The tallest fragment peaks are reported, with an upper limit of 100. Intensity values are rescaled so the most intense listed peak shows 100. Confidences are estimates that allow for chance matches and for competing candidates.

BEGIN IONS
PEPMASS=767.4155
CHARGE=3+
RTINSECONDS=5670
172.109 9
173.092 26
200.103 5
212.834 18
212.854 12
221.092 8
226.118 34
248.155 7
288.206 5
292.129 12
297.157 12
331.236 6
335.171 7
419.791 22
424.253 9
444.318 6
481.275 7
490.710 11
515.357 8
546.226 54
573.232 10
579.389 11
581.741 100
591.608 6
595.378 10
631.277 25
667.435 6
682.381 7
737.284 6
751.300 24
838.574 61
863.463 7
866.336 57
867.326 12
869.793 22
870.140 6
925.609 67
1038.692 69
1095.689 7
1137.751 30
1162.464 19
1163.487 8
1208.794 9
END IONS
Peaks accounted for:
| m/z | ion |
|---|---|
| 331.236 | y3 |
| 444.318 | y4 |
| 515.357 | y5 |
| 838.574 | y8 |
| 419.791 | y8++ |
| 925.609 | y9 |
| 1038.692 | y10 |
| 1137.751 | y11 |
| 1208.794 | y12 |
| 737.284 | b7 |
| 866.336 | b8 |
| 546.226 | b10++ |
| 1162.464 | b11 |
| 581.741 | b11++ |
| 631.277 | b12++ |
| 573.232 | b11-NH3++ |
| 172.109 | internal QA-CO |
| 200.103 | internal QA |
| 226.118 | internal PQ |
| 297.157 | internal PQA |
| 579.389 | internal PLIAIA |
Top hit: DPSGHDQEPQAVLSPLIAIALK isolated at M+1, probability 90%
Modified residues: none | Theoretical neutral mass: 2298.2220 Da | Protein: Phosphoglucomutase-like protein 5 (PGM5, Q15124) | Residues: 529-550 | Protein's organism: Homo sapiens | Measured neutral mass: 2299.225 Da (M+1 peak) | Order not shown by the fragments: D1-Q7, P9-Q10, P15-I17, A20-K22

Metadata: This sample is of Homo sapiens origin. Conditions of this sample: material: lung tissue; clinical group: adjacent non-malignant lung tissue; method: nanoLC-MS/MS, Q Exactive Plus, data-dependent, label-free. The digesting enzyme was trypsin. MS/MS fragmentation: HCD.